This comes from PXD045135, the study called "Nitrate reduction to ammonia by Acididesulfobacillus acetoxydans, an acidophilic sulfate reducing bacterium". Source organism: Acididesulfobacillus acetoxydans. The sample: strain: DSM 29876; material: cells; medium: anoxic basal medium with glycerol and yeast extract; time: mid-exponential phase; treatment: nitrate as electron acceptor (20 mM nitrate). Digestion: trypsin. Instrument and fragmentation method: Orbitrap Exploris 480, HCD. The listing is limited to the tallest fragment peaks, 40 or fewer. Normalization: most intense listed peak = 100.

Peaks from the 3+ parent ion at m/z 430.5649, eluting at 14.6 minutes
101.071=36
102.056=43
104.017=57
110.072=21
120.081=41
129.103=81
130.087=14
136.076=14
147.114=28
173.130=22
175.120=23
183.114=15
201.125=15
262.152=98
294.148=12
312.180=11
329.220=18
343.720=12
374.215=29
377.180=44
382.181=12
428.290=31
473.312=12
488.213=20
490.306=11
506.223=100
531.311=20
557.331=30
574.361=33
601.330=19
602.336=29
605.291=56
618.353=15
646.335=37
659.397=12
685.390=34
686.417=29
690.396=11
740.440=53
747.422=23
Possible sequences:
1) KTVVEQVEDSR - high, 99%
Mods: none | Molecular formula: C53H92N16O21 | Calculated monoisotopic mass: 1288.6623 Da | Explained intensity: 45% | Backbone bonds with an ion: 8 of 10 | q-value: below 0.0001 | Organism: Acididesulfobacillus acetoxydans | Measured neutral mass: 1288.673 Da | Order not fixed by the main ion series: K1-V3
Matched peaks: 175.12 is y1; 262.15 is y2; 377.18 is y3; 506.22 is y4; 605.29 is y5; 329.22 is b3; 428.29 is b4; 557.33 is b5; 685.39 is b6; 488.21 is y4-H2O; 294.15 is y5-H2O(2+); 101.07 is Imm-Q; 102.06 is Imm-E